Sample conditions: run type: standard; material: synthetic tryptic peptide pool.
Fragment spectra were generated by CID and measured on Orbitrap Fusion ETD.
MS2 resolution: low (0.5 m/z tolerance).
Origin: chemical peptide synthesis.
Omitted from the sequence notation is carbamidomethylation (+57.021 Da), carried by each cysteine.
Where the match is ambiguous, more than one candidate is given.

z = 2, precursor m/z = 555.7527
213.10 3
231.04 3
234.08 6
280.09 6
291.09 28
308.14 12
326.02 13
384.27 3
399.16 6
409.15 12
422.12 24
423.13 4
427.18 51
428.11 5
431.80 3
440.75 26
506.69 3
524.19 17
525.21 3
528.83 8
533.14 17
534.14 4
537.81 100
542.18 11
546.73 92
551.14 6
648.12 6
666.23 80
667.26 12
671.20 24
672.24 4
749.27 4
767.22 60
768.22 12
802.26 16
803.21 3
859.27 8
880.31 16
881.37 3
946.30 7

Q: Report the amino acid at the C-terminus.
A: Lysine (K).

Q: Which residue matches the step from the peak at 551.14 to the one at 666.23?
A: A gap of 115.09 fits aspartate (D), residue mass 115.03.

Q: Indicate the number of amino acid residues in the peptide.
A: 10 residues.

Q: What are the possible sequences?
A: ETLTDEMGSK (confident, 99%)

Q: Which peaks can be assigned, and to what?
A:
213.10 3 b2-H2O
231.04 3 b2
234.08 6 y2
280.09 6 n/a
291.09 28 y3
308.14 12 n/a
326.02 13 b3-H2O
384.27 3 y7^2+
399.16 6 n/a
409.15 12 n/a
422.12 24 y4
423.13 4 y4 isotope
427.18 51 b4-H2O
428.11 5 n/a
431.80 3 n/a
440.75 26 y8^2+
506.69 3 n/a
524.19 17 n/a
525.21 3 n/a
528.83 8 n/a
533.14 17 y5-H2O
534.14 4 n/a
537.81 100 n/a
542.18 11 b5-H2O
546.73 92 precursor-H2O^2+
551.14 6 y5
648.12 6 y6-H2O
666.23 80 y6
667.26 12 y6 isotope
671.20 24 b6-H2O
672.24 4 n/a
749.27 4 y7-H2O
767.22 60 y7
768.22 12 y7 isotope
802.26 16 b7-H2O
803.21 3 b7-H2O isotope
859.27 8 b8-H2O
880.31 16 y8
881.37 3 y8 isotope
946.30 7 b9-H2O